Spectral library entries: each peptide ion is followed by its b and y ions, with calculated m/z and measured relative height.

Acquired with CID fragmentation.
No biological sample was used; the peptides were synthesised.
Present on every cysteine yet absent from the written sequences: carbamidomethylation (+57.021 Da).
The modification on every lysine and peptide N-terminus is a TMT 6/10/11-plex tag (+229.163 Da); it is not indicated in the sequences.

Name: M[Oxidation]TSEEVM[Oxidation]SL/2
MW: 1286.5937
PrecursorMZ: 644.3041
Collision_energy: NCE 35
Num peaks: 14
219.13 22 y2
366.17 38 y3
377.21 4 b1
465.24 16 y4
478.25 7 b2
565.29 42 b3
594.28 13 y5
694.33 20 b4
723.32 4 y6
810.35 4 y7
823.37 38 b5
911.40 2 y8
922.44 100 b6
1069.47 53 b7

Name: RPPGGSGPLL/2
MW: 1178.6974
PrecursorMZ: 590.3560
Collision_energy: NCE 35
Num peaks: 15
342.24 5 y3
347.71 2 b5++
386.27 28 b1
391.23 5 b6++
399.26 2 y4
419.74 15 b7++
468.27 56 b8++
524.81 100 b9++
637.40 2 b4
694.42 3 b5
697.39 3 y8
781.45 4 b6
794.44 49 y9
838.47 12 b7
1048.61 3 b9

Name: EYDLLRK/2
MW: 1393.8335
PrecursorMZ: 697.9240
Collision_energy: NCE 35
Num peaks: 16
359.21 13 b1
376.28 37 y1
379.78 34 y4++
437.29 4 y5++
510.29 7 b6++
518.82 43 y6++
522.28 7 b2
532.38 4 y2
637.30 100 b3
645.46 6 y3
750.39 8 b4
758.54 83 y4
863.47 9 b5
873.57 7 y5
1019.57 29 b6
1036.64 15 y6

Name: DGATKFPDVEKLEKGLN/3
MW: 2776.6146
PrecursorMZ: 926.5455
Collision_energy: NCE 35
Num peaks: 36
345.20 54 b1
402.22 1 b2
466.28 3 b5++
539.82 5 b6++
574.30 3 b4
588.34 3 b7++
630.41 8 y7++
645.86 38 b8++
660.42 9 y4
694.93 3 y8++
695.39 8 b9++
744.46 37 y9++
759.91 10 b10++
789.47 8 y5
801.98 9 y10++
850.50 16 y11++
902.55 9 y6
931.56 3 b5
938.54 8 b11++
995.08 8 b12++
1059.61 24 b13++
1078.63 9 b6
1102.67 4 y13++
1153.19 5 y14++
1175.68 4 b7
1188.71 3 y15++
1217.22 100 y16++
1238.24 1 b14++
1259.81 5 y7
1266.75 15 b15++
1290.71 29 b8
1388.85 1 y8
1389.78 3 b9
1487.92 9 y9
1518.82 4 b10
1700.00 3 y11

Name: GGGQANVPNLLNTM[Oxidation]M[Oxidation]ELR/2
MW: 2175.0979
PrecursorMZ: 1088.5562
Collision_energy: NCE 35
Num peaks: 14
529.29 4 b4
600.33 3 b5
714.37 15 b6
812.36 2 y6
813.44 29 b7
926.41 2 y7
1024.54 100 b9
1039.49 3 y8
1137.62 3 b10
1250.71 5 b11
1363.67 14 y11
1364.75 9 b12
1462.74 1 y12
1465.80 1 b13

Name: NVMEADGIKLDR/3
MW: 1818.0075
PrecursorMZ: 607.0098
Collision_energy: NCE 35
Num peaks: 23
175.12 6 y1
344.21 5 b1
380.75 1 y4++
403.23 2 y3
443.28 8 b2
465.80 100 y6++
523.31 4 y7++
558.83 24 y8++
574.32 10 b3
623.35 2 y9++
688.87 3 y10++
703.36 17 b4
708.90 12 b9++
738.41 7 y11++
760.49 2 y4
765.44 5 b10++
774.40 9 b5
822.96 94 b11++
873.57 1 y5
889.43 58 b6
930.59 3 y6
946.45 3 b7
1059.53 1 b8